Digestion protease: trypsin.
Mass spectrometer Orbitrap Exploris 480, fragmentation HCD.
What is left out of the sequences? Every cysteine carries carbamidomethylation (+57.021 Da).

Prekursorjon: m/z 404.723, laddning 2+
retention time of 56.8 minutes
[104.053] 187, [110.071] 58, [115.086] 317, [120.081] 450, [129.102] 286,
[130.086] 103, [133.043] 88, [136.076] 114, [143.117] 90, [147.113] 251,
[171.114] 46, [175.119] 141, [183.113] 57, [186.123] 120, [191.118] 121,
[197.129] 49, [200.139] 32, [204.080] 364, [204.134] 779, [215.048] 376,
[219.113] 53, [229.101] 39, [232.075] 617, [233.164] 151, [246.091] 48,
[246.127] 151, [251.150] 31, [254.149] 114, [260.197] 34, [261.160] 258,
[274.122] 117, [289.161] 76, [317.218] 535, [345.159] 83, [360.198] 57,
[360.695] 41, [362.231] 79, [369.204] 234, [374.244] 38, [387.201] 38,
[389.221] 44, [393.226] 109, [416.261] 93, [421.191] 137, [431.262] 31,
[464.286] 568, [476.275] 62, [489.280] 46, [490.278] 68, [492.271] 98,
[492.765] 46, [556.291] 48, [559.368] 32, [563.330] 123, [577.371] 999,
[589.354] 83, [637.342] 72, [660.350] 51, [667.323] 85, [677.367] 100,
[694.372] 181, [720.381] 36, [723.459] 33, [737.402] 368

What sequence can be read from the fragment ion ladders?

Converting the precursor at m/z 404.723 (2+) to neutral mass gives 807.431 Da.

The y series goes from the C-terminus, and its starting value is water plus a proton (19.018):
y1 147.113: +128.095 = K
y2 204.134: +57.021 = G
y3 317.218: +113.084 = L/I
y4 464.286: +147.068 = F
y5 577.371: +113.085 = L/I
y6 737.402: +160.031 = C(+57.02)
Difference between MH+ and the last y ion: 71.04 = A

b ladder, read from the N-terminal end, beginning with a proton (1.007):
b2 232.075: +231.068 = maybe A + C(+57.02); order not shown
b3 345.159: +113.084 = L/I

The sequence assigned to this spectrum is ACLFLGK, and its computed mass is 807.431 Da. The ladders do not distinguish L from I.

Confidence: very high, 99%
Matched peaks: 120.081 -> immonium F | 129.102 -> y1-H2O | 130.086 -> y1-NH3 | 133.043 -> immonium C(cam) | 143.117 -> int. LG-CO | 147.113 -> y1 | 171.114 -> int. LG | 186.123 -> y2-H2O | 204.080 -> a2 | 204.134 -> y2 | 232.075 -> b2 | 233.164 -> int. LF-CO | 246.127 -> int. CL-CO | 261.160 -> int. LF | 274.122 -> int. CL | 317.218 -> y3 | 345.159 -> b3 | 360.695 -> y6-NH3(2+) | 369.204 -> y6(2+) | 374.244 -> int. LFL | 421.191 -> int. CLF | 431.262 -> int. LFLG | 464.286 -> y4 | 577.371 -> y5 | 720.381 -> y6-NH3 | 737.402 -> y6